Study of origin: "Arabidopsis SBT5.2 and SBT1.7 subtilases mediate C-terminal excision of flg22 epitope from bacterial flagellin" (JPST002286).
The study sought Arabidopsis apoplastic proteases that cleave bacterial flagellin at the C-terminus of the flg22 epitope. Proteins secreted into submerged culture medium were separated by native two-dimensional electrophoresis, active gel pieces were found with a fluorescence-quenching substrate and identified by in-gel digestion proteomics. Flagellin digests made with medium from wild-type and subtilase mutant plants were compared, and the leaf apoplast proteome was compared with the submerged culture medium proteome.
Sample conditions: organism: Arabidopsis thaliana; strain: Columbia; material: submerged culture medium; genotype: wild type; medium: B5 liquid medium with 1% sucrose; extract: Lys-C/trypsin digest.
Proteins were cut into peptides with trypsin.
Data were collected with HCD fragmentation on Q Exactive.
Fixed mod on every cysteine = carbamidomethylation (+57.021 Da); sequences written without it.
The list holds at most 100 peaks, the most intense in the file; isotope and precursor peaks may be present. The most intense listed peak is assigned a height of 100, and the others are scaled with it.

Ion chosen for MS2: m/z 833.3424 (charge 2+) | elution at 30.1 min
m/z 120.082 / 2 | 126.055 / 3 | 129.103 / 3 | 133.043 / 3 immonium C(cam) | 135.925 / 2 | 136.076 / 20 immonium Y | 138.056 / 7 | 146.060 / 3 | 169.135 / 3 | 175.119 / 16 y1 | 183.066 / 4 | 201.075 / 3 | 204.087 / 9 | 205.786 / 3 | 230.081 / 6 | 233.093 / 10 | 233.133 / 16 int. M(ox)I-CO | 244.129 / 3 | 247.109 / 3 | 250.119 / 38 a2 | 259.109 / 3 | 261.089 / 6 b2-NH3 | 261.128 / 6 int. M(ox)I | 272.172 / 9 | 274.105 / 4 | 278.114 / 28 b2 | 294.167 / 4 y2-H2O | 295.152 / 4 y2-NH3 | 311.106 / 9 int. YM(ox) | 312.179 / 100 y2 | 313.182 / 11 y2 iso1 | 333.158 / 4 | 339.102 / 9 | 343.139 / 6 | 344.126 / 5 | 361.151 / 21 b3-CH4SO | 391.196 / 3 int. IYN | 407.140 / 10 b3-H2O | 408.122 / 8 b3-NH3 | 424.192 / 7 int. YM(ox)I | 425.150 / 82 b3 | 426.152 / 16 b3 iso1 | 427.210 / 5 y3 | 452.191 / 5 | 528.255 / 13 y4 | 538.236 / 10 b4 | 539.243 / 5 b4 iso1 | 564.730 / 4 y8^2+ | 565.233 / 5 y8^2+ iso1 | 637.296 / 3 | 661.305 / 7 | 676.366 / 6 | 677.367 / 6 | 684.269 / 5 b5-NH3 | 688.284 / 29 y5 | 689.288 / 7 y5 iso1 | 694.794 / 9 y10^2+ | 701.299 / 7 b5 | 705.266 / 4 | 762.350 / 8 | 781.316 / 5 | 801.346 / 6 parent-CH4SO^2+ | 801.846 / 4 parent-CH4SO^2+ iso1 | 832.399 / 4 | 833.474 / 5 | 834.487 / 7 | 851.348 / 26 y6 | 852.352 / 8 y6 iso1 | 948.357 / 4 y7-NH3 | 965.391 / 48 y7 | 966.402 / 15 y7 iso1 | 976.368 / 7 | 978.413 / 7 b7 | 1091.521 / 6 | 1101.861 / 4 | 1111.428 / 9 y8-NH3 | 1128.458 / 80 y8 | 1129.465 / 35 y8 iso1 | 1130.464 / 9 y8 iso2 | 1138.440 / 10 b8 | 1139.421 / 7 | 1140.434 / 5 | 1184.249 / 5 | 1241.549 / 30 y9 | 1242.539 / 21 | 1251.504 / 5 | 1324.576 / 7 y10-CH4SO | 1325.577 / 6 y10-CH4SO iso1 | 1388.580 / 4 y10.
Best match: NYM(ox)IYNYCTDHR
Certainty: 0.99
Not ruled out: -
PTMs: oxidation on M3
Chemical formula: C71H100N20O23S2
Intensity explained: 79%
Protein: Xyloglucan endotransglucosylase/hydrolase protein 24 (XTH24, P24806)
Residues: 244-255
Observed mass: 1664.670 Da
Stretches of unproven order: N1-Y2